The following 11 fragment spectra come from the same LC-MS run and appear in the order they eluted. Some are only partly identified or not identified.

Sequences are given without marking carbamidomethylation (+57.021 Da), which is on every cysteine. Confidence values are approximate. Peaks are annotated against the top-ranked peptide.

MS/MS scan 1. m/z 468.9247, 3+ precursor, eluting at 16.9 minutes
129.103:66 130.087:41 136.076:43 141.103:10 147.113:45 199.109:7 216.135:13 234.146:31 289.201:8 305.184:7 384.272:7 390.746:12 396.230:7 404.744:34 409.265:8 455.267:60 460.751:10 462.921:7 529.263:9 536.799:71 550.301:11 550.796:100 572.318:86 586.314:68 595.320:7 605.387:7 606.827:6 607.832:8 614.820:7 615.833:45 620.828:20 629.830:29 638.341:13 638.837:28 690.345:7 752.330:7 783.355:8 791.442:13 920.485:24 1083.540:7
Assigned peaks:
147.113 → y1
234.146 → y2
305.184 → y3
783.355 → y7
404.744 → b7 2+
550.796 → b9 2+
586.314 → b10 2+
629.830 → b11 2+
129.103 → y1-H2O
130.087 → y1-NH3
216.135 → y2-H2O
409.265 → b3-NH3
605.387 → b5-NH3
396.230 → b7-NH3 2+
460.751 → b8-NH3 2+
620.828 → b11-H2O 2+
462.921 → prec-H2O 3+
136.076 → Imm-Y
First choice: LRRPVGEEYASK (90%)
Modified residues: none; Order not shown by the fragments: L1-V5, G6-E7, E8-Y9

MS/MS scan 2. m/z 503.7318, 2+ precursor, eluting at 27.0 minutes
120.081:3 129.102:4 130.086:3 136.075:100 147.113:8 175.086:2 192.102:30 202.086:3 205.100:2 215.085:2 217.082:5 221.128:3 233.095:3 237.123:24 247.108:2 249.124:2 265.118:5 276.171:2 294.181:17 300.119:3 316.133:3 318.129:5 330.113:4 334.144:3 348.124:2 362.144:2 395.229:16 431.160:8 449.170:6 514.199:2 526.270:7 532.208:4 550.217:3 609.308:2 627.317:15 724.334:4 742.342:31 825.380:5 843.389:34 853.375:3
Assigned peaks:
147.113 → y1
294.181 → y2
395.229 → y3
526.270 → y4
627.317 → y5
742.342 → y6
843.389 → y7
265.118 → b2
129.102 → y1-H2O
130.086 → y1-NH3
276.171 → y2-H2O
609.308 → y5-H2O
724.334 → y6-H2O
825.380 → y7-H2O
247.108 → b2-H2O
237.123 → a2
205.100 → int TM-CO
215.085 → int TM-H2O
217.082 → int TD
221.128 → int TF-CO
233.095 → int TM
249.124 → int TF
300.119 → int TDT-H2O
316.133 → int TMT-H2O
318.129 → int TDT
330.113 → int DTM-H2O
334.144 → int TMT
348.124 → int DTM
449.170 → int TDTM
120.081 → Imm-F
136.075 → Imm-Y
First choice: YTDTMTFK (99%)
Modified residues: none; Order not shown by the fragments: none

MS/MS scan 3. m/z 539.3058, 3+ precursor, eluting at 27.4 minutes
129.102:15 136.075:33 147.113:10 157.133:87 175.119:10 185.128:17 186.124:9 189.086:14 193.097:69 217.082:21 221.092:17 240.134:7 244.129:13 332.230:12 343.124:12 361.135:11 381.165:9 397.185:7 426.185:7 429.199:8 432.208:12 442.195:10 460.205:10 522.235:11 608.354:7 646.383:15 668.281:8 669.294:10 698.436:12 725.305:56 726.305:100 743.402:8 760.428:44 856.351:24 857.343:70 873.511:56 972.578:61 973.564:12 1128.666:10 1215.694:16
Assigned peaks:
147.113 → y1
332.230 → y3
646.383 → y6
760.428 → y7
873.511 → y8
972.578 → y9
1128.666 → y11
1215.694 → y12
608.354 → y12 2+
185.128 → b2
743.402 → b8
129.102 → y1-H2O
157.133 → a2
244.129 → int SGV
361.135 → int SESG
First choice: AISESGVVINTNVGKK (99%)
Modified residues: none; Order not shown by the fragments: A1-I2, S3-E4, G6-V7, T11-V13, G14-K15

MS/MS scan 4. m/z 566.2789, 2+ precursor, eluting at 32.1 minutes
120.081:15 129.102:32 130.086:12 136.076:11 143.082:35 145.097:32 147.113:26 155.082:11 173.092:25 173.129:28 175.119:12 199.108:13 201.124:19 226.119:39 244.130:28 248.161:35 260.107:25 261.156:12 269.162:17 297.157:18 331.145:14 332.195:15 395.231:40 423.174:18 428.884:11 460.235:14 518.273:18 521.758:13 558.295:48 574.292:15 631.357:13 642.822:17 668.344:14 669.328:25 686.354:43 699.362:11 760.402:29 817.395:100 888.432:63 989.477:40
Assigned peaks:
147.113 → y1
248.161 → y2
395.231 → y3
558.295 → y4
686.354 → y5
817.395 → y6
888.432 → y7
989.477 → y8
143.082 → b2
244.130 → b3
129.102 → y1-H2O
130.086 → y1-NH3
668.344 → y5-H2O
669.328 → y5-NH3
521.758 → y9-H2O 2+
226.119 → b3-H2O
297.157 → b4-H2O
145.097 → int AT-CO
155.082 → int AT-H2O
173.092 → int AT
260.107 → int MQ
331.145 → int AMQ
423.174 → int MQY
120.081 → Imm-F
136.076 → Imm-Y
First choice: AATAMQYFTK (99%)
Modified residues: none; Order not shown by the fragments: none

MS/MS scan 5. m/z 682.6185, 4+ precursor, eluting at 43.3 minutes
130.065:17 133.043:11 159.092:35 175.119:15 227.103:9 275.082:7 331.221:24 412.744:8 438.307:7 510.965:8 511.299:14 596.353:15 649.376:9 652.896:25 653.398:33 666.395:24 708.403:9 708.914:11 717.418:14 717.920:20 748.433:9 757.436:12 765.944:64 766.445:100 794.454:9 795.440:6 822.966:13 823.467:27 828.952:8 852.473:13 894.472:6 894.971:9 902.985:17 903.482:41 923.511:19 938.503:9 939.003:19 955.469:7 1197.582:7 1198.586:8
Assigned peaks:
175.119 → y1
331.221 → y2
596.353 → y10 2+
652.896 → y11 2+
717.418 → y12 2+
765.944 → y13 2+
510.965 → y13 3+
822.966 → y14 2+
902.985 → y15 2+
938.503 → y16 2+
438.307 → b4
666.395 → b6
852.473 → b7
923.511 → b8
1197.582 → b10
757.436 → y13-NH3 2+
894.472 → y15-NH3 2+
227.103 → int PE
275.082 → int CN
133.043 → Imm-C(cam)
159.092 → Imm-W
511.299 → y13 3+ isotope
653.398 → y11 2+ isotope
717.920 → y12 2+ isotope
766.445 → y13 2+ isotope
894.971 → y15-NH3 2+ isotope
939.003 → y16 2+ isotope
1198.586 → b10 isotope
First choice: KPLVNNWACNPELTLIAHLPDRR (99%)
Modified residues: only the fixed ones; Order not shown by the fragments: K1-V4, T14-D21

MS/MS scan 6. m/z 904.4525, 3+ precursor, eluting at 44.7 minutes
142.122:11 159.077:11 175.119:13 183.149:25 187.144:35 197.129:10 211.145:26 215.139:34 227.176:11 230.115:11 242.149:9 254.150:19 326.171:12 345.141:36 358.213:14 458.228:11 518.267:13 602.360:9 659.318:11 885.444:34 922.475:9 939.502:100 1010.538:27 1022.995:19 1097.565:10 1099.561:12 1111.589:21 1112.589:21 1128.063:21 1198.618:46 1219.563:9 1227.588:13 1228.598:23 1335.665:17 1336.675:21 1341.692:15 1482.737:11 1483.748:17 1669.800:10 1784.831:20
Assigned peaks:
175.119 → y1
518.267 → y5
939.502 → y10
1010.538 → y11
1111.589 → y12
1198.618 → y13
1335.665 → y14
1482.737 → y15
215.139 → b2
458.228 → b5
922.475 → y10-NH3
197.129 → b2-H2O
254.150 → b3-H2O
187.144 → a2
159.077 → int TG
183.149 → int PI-CO
211.145 → int PI
230.115 → int QT
326.171 → int DPI
345.141 → int TGAD
358.213 → int PIF
1112.589 → y12 isotope
1336.675 → y14 isotope
1483.748 → y15 isotope
First choice: ITGADPIFIDADFHSTAPGGPIGGQTR (90%)
Modified residues: none; Order not shown by the fragments: I1-T2, G3-D5, P6-D12, P18-I22, G23-T26

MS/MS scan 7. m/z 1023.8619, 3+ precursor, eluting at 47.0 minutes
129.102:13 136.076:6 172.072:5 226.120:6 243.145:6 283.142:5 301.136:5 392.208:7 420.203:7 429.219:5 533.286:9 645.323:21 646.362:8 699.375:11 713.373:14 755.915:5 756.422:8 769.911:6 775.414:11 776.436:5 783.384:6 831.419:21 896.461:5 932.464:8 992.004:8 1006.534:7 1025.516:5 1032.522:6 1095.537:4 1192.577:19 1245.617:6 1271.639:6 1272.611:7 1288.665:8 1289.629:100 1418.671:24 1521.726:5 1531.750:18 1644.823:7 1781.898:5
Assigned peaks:
831.419 → y7
932.464 → y8
1095.537 → y9
1192.577 → y10
1289.629 → y11
645.323 → y11 2+
1418.671 → y12
1531.750 → y13
1644.823 → y14
1781.898 → y15
1032.522 → y19 2+
243.145 → b2
429.219 → b3
1006.534 → b8
1288.665 → b12
713.373 → b13 2+
769.911 → b14 2+
1272.611 → y11-NH3
226.120 → b2-NH3
1271.639 → b12-NH3
283.142 → int PGAG
533.286 → int PGAGHL
136.076 → Imm-Y
First choice: KNWTLLSYPGAGHLIEPPYTPLCQASR (90%)
Modified residues: only the fixed ones; Order not shown by the fragments: K1-N2, T4-Y8, P9-G12, P21-R27

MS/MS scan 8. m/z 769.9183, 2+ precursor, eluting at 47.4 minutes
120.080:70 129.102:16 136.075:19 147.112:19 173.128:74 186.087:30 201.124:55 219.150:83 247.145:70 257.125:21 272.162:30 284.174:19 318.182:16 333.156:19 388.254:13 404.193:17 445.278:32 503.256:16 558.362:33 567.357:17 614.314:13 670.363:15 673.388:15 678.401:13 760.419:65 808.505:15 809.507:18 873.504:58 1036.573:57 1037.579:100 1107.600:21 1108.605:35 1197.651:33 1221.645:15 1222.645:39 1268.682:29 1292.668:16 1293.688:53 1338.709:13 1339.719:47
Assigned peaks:
147.112 → y1
284.174 → y2
567.357 → y5
808.505 → y7
1338.709 → y12
201.124 → b2
272.162 → b3
129.102 → y1-H2O
678.401 → y6-NH3
173.128 → a2
First choice: TVAACDLLQGLLHK (90%)
Modified residues: only the fixed ones; Order not shown by the fragments: T1-V2, A4-L7, L8-Q9, G10-L12

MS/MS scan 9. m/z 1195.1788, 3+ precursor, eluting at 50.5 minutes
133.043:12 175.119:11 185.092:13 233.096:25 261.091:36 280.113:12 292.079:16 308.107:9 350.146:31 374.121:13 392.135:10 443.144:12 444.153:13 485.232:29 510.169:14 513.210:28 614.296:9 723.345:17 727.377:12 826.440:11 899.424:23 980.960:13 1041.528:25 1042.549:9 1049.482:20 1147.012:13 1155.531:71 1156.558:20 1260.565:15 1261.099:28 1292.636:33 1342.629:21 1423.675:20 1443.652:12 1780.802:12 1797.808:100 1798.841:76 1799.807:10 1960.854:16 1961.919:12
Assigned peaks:
175.119 → y1
614.296 → y4
727.377 → y5
826.440 → y6
1041.528 → y8
1292.636 → y10
1423.675 → y11
1797.808 → y14
899.424 → y14 2+
980.960 → y15 2+
1049.482 → y16 2+
1155.531 → y18 2+
261.091 → b2
392.135 → b3
1780.802 → y14-NH3
1147.012 → y18-NH3 2+
374.121 → b3-H2O
233.096 → a2
280.113 → int CF-CO
292.079 → int MC
308.107 → int CF
350.146 → int PDH
510.169 → int CFSD
513.210 → int PDHY
723.345 → int PIPDHY
133.043 → Imm-C(cam)
First choice: EMMCFSDYPIPDHYPNYMHNSQVLEYFR (90%)
Modified residues: only the fixed ones; Order not shown by the fragments: E1-M2, C4-I10, P11-D12, P15-Y17, H19-N20, S21-Q22, E25-F27

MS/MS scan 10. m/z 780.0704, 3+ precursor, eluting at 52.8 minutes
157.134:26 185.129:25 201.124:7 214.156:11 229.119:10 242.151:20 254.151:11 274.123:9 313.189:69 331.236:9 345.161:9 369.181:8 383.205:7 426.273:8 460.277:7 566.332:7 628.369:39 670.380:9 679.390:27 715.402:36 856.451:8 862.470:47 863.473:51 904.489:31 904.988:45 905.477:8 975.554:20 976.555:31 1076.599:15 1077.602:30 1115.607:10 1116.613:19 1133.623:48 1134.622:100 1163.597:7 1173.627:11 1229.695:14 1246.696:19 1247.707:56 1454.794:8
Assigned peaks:
1163.597 → y10
904.489 → y16 2+
274.123 → b2
345.161 → b3
904.988 → y16 2+ isotope
First choice: LCAWPPLVTHGLAFQAWSQR (60%)
Looks chimeric with: ALQLGTLFSPAEALK (2+), giving b2 185.129, b3 313.189, y3 331.236, b4 426.273, y4 460.277, y6 628.369, y7 715.402, y8 862.470, y9 975.554, y10 1076.599, y11 1133.623, y12 1246.696

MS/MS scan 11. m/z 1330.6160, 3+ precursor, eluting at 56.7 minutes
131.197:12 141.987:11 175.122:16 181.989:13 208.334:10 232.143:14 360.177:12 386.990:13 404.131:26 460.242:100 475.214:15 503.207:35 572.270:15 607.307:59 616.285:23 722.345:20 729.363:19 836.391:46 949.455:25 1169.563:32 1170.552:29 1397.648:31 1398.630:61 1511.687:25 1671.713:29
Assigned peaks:
175.122 → y1
232.143 → y2
460.242 → y4
607.307 → y5
722.345 → y6
836.391 → y7
949.455 → y8
1169.563 → y10
1397.648 → y13
404.131 → b4
503.207 → b5
616.285 → b6
729.363 → b7
First choice: DCAGVILYAAECATQVALDGIQCLGGNGYINDFPMGR (90%)
Modified residues: only the fixed ones; Order not shown by the fragments: D1-G4, Y8-L24, G25-N27, G28-Y29, P34-M35

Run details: The sample material stems from Mus musculus. Sample conditions: material: liver; extract: carbamyl-lysine peptide immunoenrichment. The digesting enzyme was trypsin. Data were collected with HCD fragmentation on Orbitrap Fusion Lumos.